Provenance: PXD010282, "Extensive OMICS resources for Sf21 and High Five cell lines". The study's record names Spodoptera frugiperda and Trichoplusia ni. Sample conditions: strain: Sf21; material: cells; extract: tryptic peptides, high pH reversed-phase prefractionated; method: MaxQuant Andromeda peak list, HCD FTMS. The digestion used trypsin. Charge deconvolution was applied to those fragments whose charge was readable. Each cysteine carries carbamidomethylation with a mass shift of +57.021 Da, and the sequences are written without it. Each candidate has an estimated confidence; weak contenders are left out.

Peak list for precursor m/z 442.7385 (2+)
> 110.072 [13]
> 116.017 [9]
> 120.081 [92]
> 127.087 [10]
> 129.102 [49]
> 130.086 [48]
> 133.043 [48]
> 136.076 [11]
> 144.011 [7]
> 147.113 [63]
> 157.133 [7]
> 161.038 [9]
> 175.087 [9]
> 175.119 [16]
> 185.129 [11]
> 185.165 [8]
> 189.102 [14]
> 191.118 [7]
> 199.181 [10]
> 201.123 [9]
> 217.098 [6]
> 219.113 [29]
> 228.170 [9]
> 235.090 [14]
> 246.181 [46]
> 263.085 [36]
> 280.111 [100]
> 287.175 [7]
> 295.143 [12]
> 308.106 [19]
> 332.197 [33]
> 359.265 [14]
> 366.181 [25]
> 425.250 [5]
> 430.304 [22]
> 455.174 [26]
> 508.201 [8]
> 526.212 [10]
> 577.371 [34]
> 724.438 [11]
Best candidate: CFFAIVK 0.99
Mass error: -0.2 ppm
Intensity explained: 79%
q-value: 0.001
Neutral mass: 883.462 Da
Peaks accounted for:
mz,ion
147.113,y_1
246.181,y_2
359.265,y_3
430.304,y_4
577.371,y_5
724.438,y_6
308.106,b_2
455.174,b_3
526.212,b_4
129.102,y_1-H2O
130.086,y_1-NH3
228.170,y_2-H2O
508.201,b_4-H2O
133.043,a_1
280.111,a_2
157.133,int(AI-CO)
185.129,int(AI)
191.118,int(FA-CO)
219.113,int(FA)
295.143,int(FF)
332.197,int(FAI)
366.181,int(FFA)
120.081,imm F